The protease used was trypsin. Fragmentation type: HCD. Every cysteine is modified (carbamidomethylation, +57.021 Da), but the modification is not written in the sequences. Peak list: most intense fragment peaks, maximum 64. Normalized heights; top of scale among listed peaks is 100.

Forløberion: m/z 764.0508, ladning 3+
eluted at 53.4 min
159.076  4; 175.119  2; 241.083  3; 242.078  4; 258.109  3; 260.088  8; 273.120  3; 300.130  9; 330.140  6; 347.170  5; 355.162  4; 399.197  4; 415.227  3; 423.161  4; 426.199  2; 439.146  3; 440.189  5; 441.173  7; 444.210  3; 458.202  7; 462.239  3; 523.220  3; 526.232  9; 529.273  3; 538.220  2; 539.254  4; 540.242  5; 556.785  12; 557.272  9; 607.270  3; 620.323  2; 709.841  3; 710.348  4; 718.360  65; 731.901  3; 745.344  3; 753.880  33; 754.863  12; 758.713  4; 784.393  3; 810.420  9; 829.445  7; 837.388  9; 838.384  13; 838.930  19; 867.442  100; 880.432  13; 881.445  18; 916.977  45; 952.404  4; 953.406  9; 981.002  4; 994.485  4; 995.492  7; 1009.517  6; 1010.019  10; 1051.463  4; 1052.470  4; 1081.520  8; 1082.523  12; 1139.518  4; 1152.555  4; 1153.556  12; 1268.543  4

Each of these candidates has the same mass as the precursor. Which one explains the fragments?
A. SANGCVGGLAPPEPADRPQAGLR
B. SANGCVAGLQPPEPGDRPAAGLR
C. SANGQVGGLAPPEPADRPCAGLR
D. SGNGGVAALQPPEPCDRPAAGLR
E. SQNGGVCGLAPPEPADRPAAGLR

Answer C: SANGQVGGLAPPEPADRPCAGLR. Matches among the b and y ions: 7 for A, 7 for B, 18 for C, 4 for D and 3 for E.

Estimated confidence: very high, 99%
Peak annotations:
* 159.076 = b2
* 175.119 = y1
* 273.120 = b3
* 300.130 = internal NGQ
* 330.140 = b4
* 399.197 = internal NGQV
* 415.227 = y7++
* 440.189 = b5-H2O
* 441.173 = b5-NH3
* 458.202 = b5
* 529.273 = a6
* 539.254 = b6-H2O
* 540.242 = b6-NH3
* 556.785 = y10++
* 557.272 = b6
* 607.270 = internal PPEPAD
* 709.841 = y13-NH3++
* 710.348 = y13-NH3++ M+1
* 718.360 = y13++
* 753.880 = y14++
* 784.393 = b9
* 810.420 = y15++
* 829.445 = y7
* 838.930 = y16++
* 867.442 = y17++
* 916.977 = y18++
* 981.002 = y19++
* 1009.517 = y20++
* 1010.019 = y20++ M+1